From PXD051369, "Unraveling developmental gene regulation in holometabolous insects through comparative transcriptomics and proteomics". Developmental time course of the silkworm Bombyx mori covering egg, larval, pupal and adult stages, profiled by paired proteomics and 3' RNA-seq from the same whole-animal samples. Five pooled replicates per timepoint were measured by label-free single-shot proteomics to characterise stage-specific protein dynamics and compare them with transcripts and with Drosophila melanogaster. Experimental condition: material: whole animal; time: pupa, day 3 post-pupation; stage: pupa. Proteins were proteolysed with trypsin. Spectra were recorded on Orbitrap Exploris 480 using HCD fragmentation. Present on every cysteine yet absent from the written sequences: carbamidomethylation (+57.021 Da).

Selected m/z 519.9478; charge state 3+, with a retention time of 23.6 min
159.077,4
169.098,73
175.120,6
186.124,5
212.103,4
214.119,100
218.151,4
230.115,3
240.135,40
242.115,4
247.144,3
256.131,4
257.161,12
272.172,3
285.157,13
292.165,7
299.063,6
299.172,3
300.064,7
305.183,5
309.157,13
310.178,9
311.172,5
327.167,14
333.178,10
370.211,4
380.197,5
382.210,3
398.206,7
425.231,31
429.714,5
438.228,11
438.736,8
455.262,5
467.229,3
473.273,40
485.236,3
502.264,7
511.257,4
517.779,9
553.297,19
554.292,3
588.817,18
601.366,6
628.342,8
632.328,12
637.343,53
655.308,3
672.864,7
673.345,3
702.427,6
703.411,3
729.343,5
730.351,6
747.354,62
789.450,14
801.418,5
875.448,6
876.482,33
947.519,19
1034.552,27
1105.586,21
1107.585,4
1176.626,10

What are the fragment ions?
- 218.151: y2+
- 305.183: y3+
- 473.273: y5+
- 601.366: y6+
- 789.450: y8+
- 876.482: y9+
- 947.519: y10+
- 1034.552: y11+
- 517.779: y11++
- 1105.586: y12+
- 553.297: y12++
- 1176.626: y13+
- 588.817: y13++
- 637.343: y14++
- 672.864: y15++
- 214.119: b3+
- 285.157: b4+
- 382.210: b5+
- 455.262: y5-H2O+
- 628.342: y14-H2O++
- 186.124: a3+
- 257.161: a4+
- 159.077: AS internal
- 169.098: AP internal
- 212.103: AAS-H2O internal
- 230.115: AAS internal
- 240.135: AAP internal
- 256.131: PAS internal
- 311.172: AAAP internal
- 327.167: PAAS internal
- 398.206: PAASA internal
- 485.236: PAASAS internal

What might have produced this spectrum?
  AAAAPAASASSTKPASAK (confidence 99%)